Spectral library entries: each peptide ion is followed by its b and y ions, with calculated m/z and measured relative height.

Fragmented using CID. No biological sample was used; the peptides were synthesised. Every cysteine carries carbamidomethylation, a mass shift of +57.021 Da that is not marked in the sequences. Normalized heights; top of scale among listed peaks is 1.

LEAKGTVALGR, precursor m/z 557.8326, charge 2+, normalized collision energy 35
175.1190 0.009 [y1]
232.1404 0.029 [y2]
243.1339 0.106 [b2]
250.1474 0.001 [b5^2]
258.1686 0.002 [y5^2]
314.1711 0.056 [b3]
337.2032 0.001 [y7^2]
345.2245 0.032 [y3]
350.2054 0.002 [b7^2]
401.2507 0.155 [y8^2]
416.2616 0.117 [y4]
436.7693 0.967 [y9^2]
442.2660 0.035 [b4]
499.2875 0.027 [b5]
501.2906 0.080 [y10^2]
515.3300 0.110 [y5]
600.3351 0.023 [b6]
616.3777 0.115 [y6]
673.3992 1.000 [y7]
699.4036 0.030 [b7]
770.4407 0.017 [b8]
801.4941 0.111 [y8]
872.5312 0.172 [y9]
883.5247 0.025 [b9]
940.5462 0.010 [b10]
1001.5738 0.004 [y10]

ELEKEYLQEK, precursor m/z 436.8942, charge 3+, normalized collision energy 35
147.1128 0.032 [y1]
202.6106 0.042 [y3^2]
243.1339 0.011 [b2]
250.6394 0.012 [b4^2]
259.1526 0.175 [y4^2]
276.1554 0.093 [y2]
315.1607 0.007 [b5^2]
340.6843 0.196 [y5^2]
372.1765 0.011 [b3]
396.6924 0.042 [b6^2]
404.2140 0.863 [y3]
405.2056 0.199 [y6^2]
453.2344 0.011 [b7^2]
469.2531 0.476 [y7^2]
500.2715 0.024 [b4]
517.2637 1.000 [b8^2]
517.2980 1.000 [y4]
581.7850 0.034 [b9^2]
590.3164 0.019 [y9^2]
629.3141 0.008 [b5]
680.3614 0.121 [y5]
792.3774 0.006 [b6]
809.4039 0.004 [y6]
905.4615 0.001 [b7]
1033.5200 0.001 [b8]

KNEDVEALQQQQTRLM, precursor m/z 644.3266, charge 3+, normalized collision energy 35
210.1254 0.002 [y3^2]
243.1452 0.004 [b2]
244.1110 0.005 [b4^2]
263.1424 0.080 [y2]
358.1665 0.004 [b6^2]
372.1878 0.006 [b3]
388.7078 0.006 [y6^2]
393.6851 0.013 [b7^2]
419.2435 0.066 [y3]
450.2271 0.047 [b8^2]
452.7371 0.021 [y7^2]
487.2147 0.010 [b4]
514.2563 0.060 [b9^2]
516.7664 0.031 [y8^2]
520.2912 0.086 [y4]
573.3084 0.023 [y9^2]
578.2856 0.064 [b10^2]
586.2831 0.049 [b5]
608.8270 0.020 [y10^2]
648.3497 0.016 [y5]
673.3483 0.020 [y11^2]
706.3442 0.131 [b12^2]
715.3257 0.036 [b6]
722.8824 0.008 [y12^2]
756.8681 0.121 [b13^2]
776.4083 0.056 [y6]
780.3959 0.010 [y13^2]
786.3629 0.053 [b7]
834.9186 1.000 [b14^2]
844.9172 0.046 [y14^2]
891.4607 0.693 [b15^2]
899.4469 0.050 [b8]
904.4669 0.047 [y7]
1027.5055 0.026 [b9]
1032.5255 0.014 [y8]
1145.6095 0.002 [y9]
1155.5641 0.008 [b10]
1216.6466 0.001 [y10]
1283.6227 0.003 [b11]
1411.6812 0.001 [b12]
1512.7289 0.001 [b13]

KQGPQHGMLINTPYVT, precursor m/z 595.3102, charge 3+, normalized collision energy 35
206.1212 0.001 [b4^2]
219.1339 0.016 [y2]
257.1608 0.002 [b2]
270.1505 0.004 [b5^2]
314.1823 0.004 [b3]
338.6799 0.005 [b6^2]
367.1906 0.022 [b7^2]
382.1973 0.009 [y3]
432.7109 0.012 [b8^2]
479.2500 0.068 [y4]
489.2529 0.035 [b9^2]
539.2936 0.048 [b5]
602.8164 0.032 [b11^2]
623.3184 0.008 [y11^2]
653.3403 0.177 [b12^2]
676.3525 0.023 [b6]
687.3477 0.016 [y12^2]
694.3406 0.143 [y6]
701.8666 0.021 [b13^2]
733.3740 0.010 [b7]
764.3848 0.012 [y14^2]
783.3983 0.702 [b14^2]
807.4247 0.151 [y7]
828.4141 0.126 [y15^2]
832.9325 1.000 [b15^2]
864.4145 0.006 [b8]
920.5088 0.076 [y8]
977.4985 0.002 [b9]
1051.5492 0.001 [y9]
1090.5826 0.003 [b10]
1108.5707 0.001 [y10]
1204.6255 0.001 [b11]
1245.6296 0.001 [y11]
1305.6732 0.001 [b12]

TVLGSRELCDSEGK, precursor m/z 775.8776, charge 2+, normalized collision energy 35
314.2074 0.028 [b3]
333.1768 0.038 [y3]
371.2289 0.010 [b4]
372.2060 0.018 [b7^2]
404.6789 0.019 [y7^2]
420.2089 0.485 [y4]
458.2609 0.015 [b5]
469.2002 0.020 [y8^2]
535.2358 0.109 [y5]
547.2507 0.006 [y9^2]
566.2768 0.011 [b10^2]
590.7668 0.027 [y10^2]
609.7928 0.051 [b11^2]
614.3621 0.099 [b6]
619.2775 0.126 [y11^2]
674.3141 0.027 [b12^2]
675.8195 0.501 [y12^2]
695.2665 0.185 [y6]
725.3538 0.072 [y13^2]
743.4046 0.277 [b7]
808.3505 0.107 [y7]
856.4887 0.214 [b8]
937.3931 0.084 [y8]
1016.5193 0.146 [b9]
1093.4943 0.022 [y9]
1131.5463 1.000 [b10]
1180.5262 0.025 [y10]
1218.5784 0.095 [b11]
1237.5477 0.119 [y11]
1347.6208 0.527 [b12]
1350.6318 0.074 [y12]
1404.6423 0.151 [b13]

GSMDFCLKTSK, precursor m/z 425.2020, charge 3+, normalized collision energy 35
117.5761 0.001 [y2^2]
145.0608 0.076 [b2]
147.1128 0.007 [y1]
168.0999 0.004 [y3^2]
232.1474 0.008 [y4^2]
234.1448 0.005 [y2]
276.1013 0.020 [b3]
288.6894 0.009 [y5^2]
335.1925 0.019 [y3]
368.7047 0.039 [y6^2]
391.1282 0.035 [b4]
442.2390 0.233 [y7^2]
463.2875 0.020 [y4]
470.2068 0.005 [b8^2]
499.7524 0.910 [y8^2]
538.1966 0.017 [b5]
565.2726 1.000 [y9^2]
576.3715 0.012 [y5]
608.7887 0.010 [y10^2]
698.2272 0.001 [b6]
736.4022 0.008 [y6]
811.3113 0.001 [b7]
883.4706 0.001 [y7]
939.4063 0.001 [b8]
998.4976 0.001 [y8]

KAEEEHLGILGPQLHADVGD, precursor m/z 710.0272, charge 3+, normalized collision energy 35
200.1394 0.002 [b2]
290.1347 0.043 [y3]
294.1372 0.001 [b5^2]
329.1819 0.010 [b3]
362.6667 0.078 [b6^2]
363.6745 0.015 [y7^2]
405.1616 0.046 [y4]
419.2087 0.114 [b7^2]
447.7194 0.290 [b8^2]
458.2245 0.032 [b4]
476.1987 0.226 [y5]
476.2302 0.226 [y9^2]
504.2614 0.638 [b9^2]
504.7409 0.360 [y10^2]
560.8035 0.752 [b10^2]
561.2829 0.512 [y11^2]
587.2672 0.035 [b5]
589.3142 0.542 [b11^2]
617.8250 0.015 [y12^2]
637.8406 0.229 [b12^2]
701.8699 0.045 [b13^2]
724.3260 0.221 [b6]
726.3417 0.056 [y7]
758.4119 0.141 [b14^2]
771.4072 0.021 [y15^2]
826.9414 0.236 [b15^2]
835.9285 0.071 [y16^2]
837.4101 0.080 [b7]
854.4003 0.033 [y8]
862.4600 0.186 [b16^2]
894.4316 0.096 [b8]
900.4498 0.026 [y17^2]
919.9734 0.536 [b17^2]
951.4531 0.580 [y9]
964.9711 0.089 [y18^2]
969.5076 0.371 [b18^2]
998.0184 0.215 [b19^2]
1000.4896 0.260 [y19^2]
1007.5156 0.186 [b9]
1008.4745 1.000 [y10]
1120.5997 0.104 [b10]
1121.5586 0.346 [y11]
1177.6212 0.111 [b11]
1234.6426 0.024 [y12]
1274.6740 0.004 [b12]
1291.6641 0.100 [y13]
1402.7325 0.001 [b13]
1404.7482 0.011 [y14]
1515.8165 0.001 [b14]

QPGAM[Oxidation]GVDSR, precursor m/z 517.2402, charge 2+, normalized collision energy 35
175.1190 0.105 [y1]
226.1186 0.034 [b2]
262.1510 0.445 [y2]
267.1375 0.007 [y5^2]
283.1401 0.014 [b3]
340.6552 0.046 [y6^2]
354.1772 0.018 [b4]
376.1738 0.036 [y7^2]
377.1779 0.572 [y3]
404.6845 0.536 [y8^2]
453.2109 0.116 [y9^2]
476.2463 0.279 [y4]
501.2126 0.168 [b5]
533.2678 1.000 [y5]
558.2341 0.011 [b6]
657.3025 0.031 [b7]
680.3032 0.248 [y6]
751.3403 0.023 [y7]
772.3294 0.210 [b8]
808.3618 0.067 [y8]
859.3615 0.053 [b9]
905.4146 0.068 [y9]